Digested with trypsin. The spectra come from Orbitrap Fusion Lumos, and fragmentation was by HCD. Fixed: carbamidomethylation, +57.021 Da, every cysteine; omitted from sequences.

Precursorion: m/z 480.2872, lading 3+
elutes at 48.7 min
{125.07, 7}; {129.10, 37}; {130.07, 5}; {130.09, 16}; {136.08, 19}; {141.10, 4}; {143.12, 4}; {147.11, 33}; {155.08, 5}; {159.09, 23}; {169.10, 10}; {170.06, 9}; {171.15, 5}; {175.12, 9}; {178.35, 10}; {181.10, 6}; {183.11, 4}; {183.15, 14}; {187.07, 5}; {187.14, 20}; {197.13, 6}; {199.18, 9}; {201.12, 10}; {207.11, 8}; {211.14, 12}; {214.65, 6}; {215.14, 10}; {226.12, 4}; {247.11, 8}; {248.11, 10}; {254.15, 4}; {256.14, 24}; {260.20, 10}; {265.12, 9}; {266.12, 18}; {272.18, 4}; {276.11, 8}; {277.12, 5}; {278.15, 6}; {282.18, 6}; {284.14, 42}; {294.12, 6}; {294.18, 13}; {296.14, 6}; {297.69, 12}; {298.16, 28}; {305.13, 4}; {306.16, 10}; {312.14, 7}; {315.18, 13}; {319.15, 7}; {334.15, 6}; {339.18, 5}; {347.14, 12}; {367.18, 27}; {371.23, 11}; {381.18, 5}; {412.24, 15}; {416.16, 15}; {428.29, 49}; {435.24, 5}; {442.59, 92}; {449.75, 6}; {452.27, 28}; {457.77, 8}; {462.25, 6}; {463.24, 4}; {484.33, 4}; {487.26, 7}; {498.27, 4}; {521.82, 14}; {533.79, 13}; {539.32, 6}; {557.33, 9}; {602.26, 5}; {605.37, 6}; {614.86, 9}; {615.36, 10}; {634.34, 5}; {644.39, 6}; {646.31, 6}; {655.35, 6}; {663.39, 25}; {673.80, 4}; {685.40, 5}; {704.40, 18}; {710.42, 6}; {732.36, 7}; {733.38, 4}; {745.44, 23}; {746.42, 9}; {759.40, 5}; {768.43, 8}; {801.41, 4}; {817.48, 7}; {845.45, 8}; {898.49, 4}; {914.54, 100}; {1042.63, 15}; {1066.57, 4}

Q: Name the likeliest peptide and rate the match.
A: LPWKPLFEPAIK [firm, 99%]

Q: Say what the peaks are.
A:
y(1)-18: 129.10
y(1)-17: 130.09
y(1): 147.11
imm(W): 159.09
a(2): 183.15
b(2): 211.14
y(4)(2+): 214.65
y(2): 260.20
int PAI: 282.18
int PWK: 412.24
y(4): 428.29
y(11)(3+): 442.59
y(8)(2+): 457.77
int PLFE: 487.26
y(9)(2+): 521.82
y(5)-18: 539.32
y(5): 557.33
y(10)(2+): 614.86
y(10)(2+) isotope: 615.36
int PLFEPA: 655.35
y(11)(2+): 663.39
y(6): 704.40
y(7): 817.48
y(8): 914.54
y(9): 1042.63